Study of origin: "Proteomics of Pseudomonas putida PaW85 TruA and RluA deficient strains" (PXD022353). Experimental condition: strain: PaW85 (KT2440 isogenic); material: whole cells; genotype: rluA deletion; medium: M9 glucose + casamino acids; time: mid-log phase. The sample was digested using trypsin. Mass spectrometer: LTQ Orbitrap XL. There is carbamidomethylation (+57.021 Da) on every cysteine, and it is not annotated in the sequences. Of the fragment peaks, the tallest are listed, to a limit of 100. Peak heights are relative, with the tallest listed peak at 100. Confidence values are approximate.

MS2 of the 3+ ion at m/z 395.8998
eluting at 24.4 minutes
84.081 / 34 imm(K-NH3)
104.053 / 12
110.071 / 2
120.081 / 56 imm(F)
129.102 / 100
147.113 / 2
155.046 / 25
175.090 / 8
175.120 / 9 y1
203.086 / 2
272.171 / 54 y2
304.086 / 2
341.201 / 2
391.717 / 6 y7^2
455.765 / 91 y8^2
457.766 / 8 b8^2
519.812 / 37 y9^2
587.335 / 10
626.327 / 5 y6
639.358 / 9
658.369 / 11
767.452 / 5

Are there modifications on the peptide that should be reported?
No, nothing to report.

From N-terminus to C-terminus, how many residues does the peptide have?
The peptide is 10 residues long.

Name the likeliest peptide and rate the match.
FKKRPAGEPR
Certainty: confident, 99%

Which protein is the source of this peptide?
Lipid A biosynthesis lauroyl acyltransferase (PP_0063, Q88RR6), residues 284 to 293.